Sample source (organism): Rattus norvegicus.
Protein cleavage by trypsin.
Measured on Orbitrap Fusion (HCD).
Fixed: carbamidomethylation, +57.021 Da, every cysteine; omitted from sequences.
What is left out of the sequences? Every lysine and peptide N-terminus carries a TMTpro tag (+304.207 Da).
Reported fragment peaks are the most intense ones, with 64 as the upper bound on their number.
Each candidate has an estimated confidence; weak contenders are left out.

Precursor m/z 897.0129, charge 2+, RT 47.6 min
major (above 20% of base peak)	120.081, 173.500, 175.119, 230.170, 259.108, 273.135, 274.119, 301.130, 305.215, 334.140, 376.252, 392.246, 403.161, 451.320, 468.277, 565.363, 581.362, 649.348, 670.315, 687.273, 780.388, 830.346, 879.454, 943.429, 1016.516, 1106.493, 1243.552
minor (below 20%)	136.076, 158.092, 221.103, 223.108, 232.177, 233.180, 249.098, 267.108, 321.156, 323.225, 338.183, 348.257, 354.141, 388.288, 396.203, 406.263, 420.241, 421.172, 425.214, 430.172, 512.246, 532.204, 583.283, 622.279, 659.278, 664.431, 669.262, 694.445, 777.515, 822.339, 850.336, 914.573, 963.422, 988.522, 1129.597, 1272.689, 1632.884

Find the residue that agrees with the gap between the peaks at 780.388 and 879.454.
Measured gap 99.066 versus residue mass 99.068: a match to valine (V).

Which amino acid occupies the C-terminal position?
Lysine (K).

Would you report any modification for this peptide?
No, nothing to report.

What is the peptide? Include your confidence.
{"SQEMVHLVNK": "very strong"}

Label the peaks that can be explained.
cleaved tag (305.215) | b_5 (879.454) | y_1 (451.320) | b_3 (649.348) | b_4 (780.388) | b_6 (1016.516) | y_2 (565.363) | b_1 (392.246) | y_5 (914.573) | b_7 (1129.597) | y_3 (664.431) | y_4 (777.515) | a_6 (988.522)

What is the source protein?
CD44 antigen (Cd44, P26051), residues 467 to 476; number of other genes with the same peptide: 1.

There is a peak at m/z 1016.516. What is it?
m/z 1016.516, ion b_6, the first 6 residues (SQEMVH), charge 1+.

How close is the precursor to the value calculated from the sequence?
Calculated m/z: 897.0154; error: -2.8 ppm.